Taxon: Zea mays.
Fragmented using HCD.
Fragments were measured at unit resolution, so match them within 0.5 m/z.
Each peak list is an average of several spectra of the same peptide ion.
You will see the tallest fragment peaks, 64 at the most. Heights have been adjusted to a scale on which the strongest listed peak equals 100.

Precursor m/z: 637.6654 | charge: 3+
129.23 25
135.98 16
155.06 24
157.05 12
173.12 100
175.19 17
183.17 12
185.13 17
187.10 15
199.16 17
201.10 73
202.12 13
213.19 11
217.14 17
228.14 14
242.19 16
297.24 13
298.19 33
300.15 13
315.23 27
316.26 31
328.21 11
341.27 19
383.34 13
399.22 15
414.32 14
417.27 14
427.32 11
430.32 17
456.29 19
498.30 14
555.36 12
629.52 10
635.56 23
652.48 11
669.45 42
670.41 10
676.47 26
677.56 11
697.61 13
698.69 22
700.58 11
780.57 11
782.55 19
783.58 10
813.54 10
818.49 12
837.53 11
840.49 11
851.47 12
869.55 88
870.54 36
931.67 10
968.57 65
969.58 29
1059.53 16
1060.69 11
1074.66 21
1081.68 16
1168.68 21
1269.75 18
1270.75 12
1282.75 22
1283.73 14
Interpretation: AEDTVINSLVSINVDGHK, 0.99
Chemical formula: C81H135N23O30
Backbone bonds with an ion: 14 of 17
Identified fragments:
a2 173.12
b2-H2O 183.17
b2 201.10
b3-H2O 298.19
b3 316.26
y3 341.27
b4-H2O 399.22
b4 417.27
y4 456.29
b5-H2O 498.30
y5 555.36
b6 629.52
y6 669.45
y6 isotope 670.41
y13 2+ 698.69
y7 782.55
y7 isotope 783.58
y8-H2O 851.47
y8 869.55
y8 isotope 870.54
y9 968.57
y9 isotope 969.58
y10 1081.68
y11 1168.68
y12 1282.75
y12 isotope 1283.73